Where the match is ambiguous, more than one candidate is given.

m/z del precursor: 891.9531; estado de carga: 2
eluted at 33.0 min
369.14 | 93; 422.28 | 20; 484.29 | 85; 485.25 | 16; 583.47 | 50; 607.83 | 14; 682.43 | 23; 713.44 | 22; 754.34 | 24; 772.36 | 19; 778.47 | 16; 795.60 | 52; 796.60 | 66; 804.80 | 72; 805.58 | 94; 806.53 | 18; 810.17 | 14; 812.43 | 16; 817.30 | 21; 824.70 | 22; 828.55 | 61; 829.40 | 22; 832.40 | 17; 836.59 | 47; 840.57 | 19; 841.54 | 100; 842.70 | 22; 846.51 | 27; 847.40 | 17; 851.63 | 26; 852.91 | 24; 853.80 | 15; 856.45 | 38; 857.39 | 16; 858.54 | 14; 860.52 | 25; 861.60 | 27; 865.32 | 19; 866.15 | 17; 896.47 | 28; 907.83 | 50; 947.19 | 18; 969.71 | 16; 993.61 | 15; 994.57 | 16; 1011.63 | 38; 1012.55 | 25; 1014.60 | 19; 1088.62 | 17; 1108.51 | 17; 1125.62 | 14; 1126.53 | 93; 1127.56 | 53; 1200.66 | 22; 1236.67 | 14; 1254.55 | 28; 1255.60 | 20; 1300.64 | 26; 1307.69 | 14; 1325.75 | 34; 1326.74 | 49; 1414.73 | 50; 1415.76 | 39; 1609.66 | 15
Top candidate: SSPSVAKDDTLVVN[Deamidated]GHR
P(correct): 0.99
Close rivals: n/a
Calculated monoisotopic mass: 1781.8908 Da; Mass error: +0.5 ppm; Matched intensity: 47%; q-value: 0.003; Measured neutral mass: 1781.892 Da; Residues whose order the peaks leave open: S1-V5, G15-R17
Ion assignments: 369.14: y3 | 484.29: y4 | 485.25: y4 13C | 583.47: y5 | 682.43: y6 | 754.34: b8-18 | 772.36: b8 | 778.47: y7-17 | 795.60: y7 | 804.80: y15^2+ or b16^2+ | 896.47: y8 | 993.61: y9-18 | 994.57: y9-17 | 1011.63: y9 | 1012.55: y9 13C | 1108.51: y10-18 | 1126.53: y10 | 1127.56: y10 13C | 1200.66: b12 | 1236.67: y11-18 | 1254.55: y11 | 1255.60: y11 13C | 1307.69: y12-18 | 1325.75: y12 | 1414.73: b14 | 1415.76: b14 13C

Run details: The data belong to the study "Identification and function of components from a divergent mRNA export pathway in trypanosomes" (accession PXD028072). The biological material was derived from Trypanosoma cruzi Dm28c. Sample details: strain: Dm28c; genotype: wild type. The proteins had been digested by trypsin. Spectra from LTQ Orbitrap XL ETD. Low-resolution MS/MS; allow 0.5 m/z on fragment masses.